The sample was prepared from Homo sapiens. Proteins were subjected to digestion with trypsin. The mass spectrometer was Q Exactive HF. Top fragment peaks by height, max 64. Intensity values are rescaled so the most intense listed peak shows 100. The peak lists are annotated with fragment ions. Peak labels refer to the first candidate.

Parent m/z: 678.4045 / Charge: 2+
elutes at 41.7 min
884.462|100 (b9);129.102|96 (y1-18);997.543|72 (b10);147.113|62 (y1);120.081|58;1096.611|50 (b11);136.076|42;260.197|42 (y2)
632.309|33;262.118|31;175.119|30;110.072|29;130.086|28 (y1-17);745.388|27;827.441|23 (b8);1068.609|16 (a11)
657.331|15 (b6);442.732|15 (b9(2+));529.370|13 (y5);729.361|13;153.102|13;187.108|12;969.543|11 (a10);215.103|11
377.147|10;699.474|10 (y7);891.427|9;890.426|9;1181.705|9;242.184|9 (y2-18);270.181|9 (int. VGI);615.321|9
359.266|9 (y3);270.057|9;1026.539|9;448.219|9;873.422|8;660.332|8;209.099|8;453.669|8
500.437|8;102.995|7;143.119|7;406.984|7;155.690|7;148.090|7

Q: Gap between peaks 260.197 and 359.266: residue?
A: Gap 99.069: valine (V), residue mass 99.068.

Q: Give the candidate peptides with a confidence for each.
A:
  VRNATDAVGIVLK 0.99

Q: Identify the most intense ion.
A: m/z 884.462 is labelled b9, which refers to the first 9 residues (VRNATDAVG), charge 1+.

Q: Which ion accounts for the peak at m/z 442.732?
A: The peak at m/z 442.732 belongs to b9(2+), i.e. the first 9 residues (VRNATDAVG), charge 2+.